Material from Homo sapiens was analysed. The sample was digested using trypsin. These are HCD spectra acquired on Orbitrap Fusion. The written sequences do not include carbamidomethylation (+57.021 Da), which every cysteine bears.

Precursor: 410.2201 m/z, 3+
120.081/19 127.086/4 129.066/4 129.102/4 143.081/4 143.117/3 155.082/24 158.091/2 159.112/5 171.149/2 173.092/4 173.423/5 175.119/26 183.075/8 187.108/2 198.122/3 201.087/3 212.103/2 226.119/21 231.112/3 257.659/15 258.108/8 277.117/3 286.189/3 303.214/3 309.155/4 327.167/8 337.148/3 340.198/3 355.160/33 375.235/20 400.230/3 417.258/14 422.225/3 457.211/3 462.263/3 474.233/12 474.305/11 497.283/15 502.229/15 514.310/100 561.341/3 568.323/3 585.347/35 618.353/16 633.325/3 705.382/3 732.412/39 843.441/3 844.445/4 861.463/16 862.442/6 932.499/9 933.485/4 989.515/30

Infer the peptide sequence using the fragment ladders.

The precursor m/z of 410.2201 at charge 3+ translates to a neutral mass of 1227.638 Da.

Here is the y series, read from the C-terminus and starting from water plus a proton (19.018):
y1 175.119: +156.101 = R
y2 303.214: +128.095 = K
y3 417.258: +114.044 = N
y4 514.310: +97.052 = P
y5 585.347: +71.037 = A
y6 732.412: +147.065 = F
y7 861.463: +129.051 = E
y8 932.499: +71.036 = A
y9 989.515: +57.016 = G
MH+ - last y ion: 239.13 = a gap of unknown composition

That gives (239.13 Da)GAEFAPNKR; these steps do not settle the rest.

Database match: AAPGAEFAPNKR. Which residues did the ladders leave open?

AAP accounts for the 239.13 gap (calc. 239.127).
Whole peptide: calculated 1227.636 Da, measured 1227.638.

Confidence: high
Ion assignments: 120.081 -> imm F | 127.086 -> int PG-CO | 129.066 -> int GA | 143.081 -> b(2)+ | 155.082 -> int PG | 158.091 -> y(1)-NH3+ | 173.092 -> int AE-CO | 175.119 -> y(1)+ | 183.075 -> int AE-H2O | 201.087 -> int AE | 212.103 -> int PN | 226.119 -> int APG | 257.659 -> y(4)++ | 258.108 -> int GAE | 277.117 -> int EF | 286.189 -> y(2)-NH3+ | 303.214 -> y(2)+ | 340.198 -> int PNK | 355.160 -> int PGAE | 400.230 -> y(3)-NH3+ | 417.258 -> y(3)+ | 422.225 -> y(7)-H2O++ | 497.283 -> y(4)-NH3+ | 502.229 -> int PGAEF | 514.310 -> y(4)+ | 568.323 -> y(5)-NH3+ | 585.347 -> y(5)+ | 732.412 -> y(6)+ | 843.441 -> y(7)-H2O+ | 861.463 -> y(7)+ | 932.499 -> y(8)+ | 989.515 -> y(9)+